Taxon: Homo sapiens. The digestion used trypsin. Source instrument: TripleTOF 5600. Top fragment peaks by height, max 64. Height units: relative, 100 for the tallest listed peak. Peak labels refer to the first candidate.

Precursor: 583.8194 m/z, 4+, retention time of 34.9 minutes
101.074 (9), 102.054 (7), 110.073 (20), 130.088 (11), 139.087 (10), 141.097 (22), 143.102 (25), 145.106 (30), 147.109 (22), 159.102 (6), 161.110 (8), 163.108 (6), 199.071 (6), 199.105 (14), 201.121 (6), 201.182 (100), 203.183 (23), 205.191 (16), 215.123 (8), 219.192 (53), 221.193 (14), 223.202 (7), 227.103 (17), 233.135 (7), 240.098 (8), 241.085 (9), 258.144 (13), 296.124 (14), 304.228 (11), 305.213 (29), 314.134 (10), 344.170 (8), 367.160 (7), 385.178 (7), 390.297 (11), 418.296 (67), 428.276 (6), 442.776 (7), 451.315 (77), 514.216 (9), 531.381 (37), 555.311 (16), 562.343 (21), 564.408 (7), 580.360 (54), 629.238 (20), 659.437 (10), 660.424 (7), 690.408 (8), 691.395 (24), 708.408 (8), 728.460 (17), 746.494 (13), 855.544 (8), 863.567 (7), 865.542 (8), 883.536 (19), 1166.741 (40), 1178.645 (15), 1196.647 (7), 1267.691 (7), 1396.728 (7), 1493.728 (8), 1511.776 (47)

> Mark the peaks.
  102.054 immonium E
  110.073 immonium H
  199.105 PE-CO internal
  227.103 PE internal
  296.124 PES-H2O internal
  305.213 cleaved tag
  314.134 PES internal
  390.297 a1
  418.296 b1
  451.315 y1
  514.216 PESAE internal
  531.381 b2
  555.311 b7++
  562.343 y2-H2O
  580.360 y2
  629.238 PESAED internal
  659.437 b3
  690.408 y3-H2O
  691.395 y3-NH3
  708.408 y3
  728.460 b4-H2O
  883.536 b5
  1178.645 b8-H2O
  1196.647 b8
  1267.691 b9
  1396.728 b10
  1493.728 b11-H2O
  1511.776 b11

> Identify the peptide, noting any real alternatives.
(itraq8)-LIQSHPESAEDLQEK(itraq8)
Estimated confidence: firm
Other contenders: nothing close

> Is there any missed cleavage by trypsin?
None.

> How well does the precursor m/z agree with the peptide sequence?
Taking 583.8206 as the calculated m/z, the error equals -2.0 ppm.

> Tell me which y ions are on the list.
y1, y2 and y3.

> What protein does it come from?
Spectrin alpha chain, non-erythrocytic 1 (SPTAN1, Q13813), residues 1299 to 1313.